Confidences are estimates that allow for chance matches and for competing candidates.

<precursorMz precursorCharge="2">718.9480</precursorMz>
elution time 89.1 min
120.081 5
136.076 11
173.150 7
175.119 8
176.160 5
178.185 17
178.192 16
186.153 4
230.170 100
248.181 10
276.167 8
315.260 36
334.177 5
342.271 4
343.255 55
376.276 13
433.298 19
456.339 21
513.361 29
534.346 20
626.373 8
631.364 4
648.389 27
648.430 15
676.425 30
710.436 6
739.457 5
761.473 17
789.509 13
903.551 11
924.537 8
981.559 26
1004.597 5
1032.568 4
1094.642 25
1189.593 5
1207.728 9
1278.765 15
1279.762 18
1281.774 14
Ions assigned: y1 (376.276) | y2 (433.298) | y3 (534.346) | y4 (648.389) | y5 (761.473) | y6 (924.537) | y7 (981.559) | y8 (1094.642) | b1 (343.255) | b2 (456.339) | b3 (513.361) | b4 (676.425) | b5 (789.509) | b6 (903.551) | b7 (1004.597) | y4-NH3 (631.364) | a1 (315.260) | a4 (648.430) | precursor-NH3^2+ (710.436) | internal LGY (334.177) | Imm-Y (136.076) | whole tag (230.170)
Interpretation: [TMT6plex]-ILGYINTGK[TMT6plex]
Certainty: 0.99
Calculated mass: 1435.8804 Da
Precursor error: +0.7 ppm
Explained intensity: 75%
Backbone bonds with an ion: 8 of 8
Source protein: Aldehyde dehydrogenase, mitochondrial (ALDH2, P05091)
Location: 370-378
Species: Homo sapiens
Precursor neutral mass: 1435.881 Da

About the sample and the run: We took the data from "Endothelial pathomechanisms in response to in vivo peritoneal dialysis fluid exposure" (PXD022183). The sample was prepared from Homo sapiens. Enzyme used for proteolysis: trypsin. MS2 spectra: HCD, acquired on Q Exactive.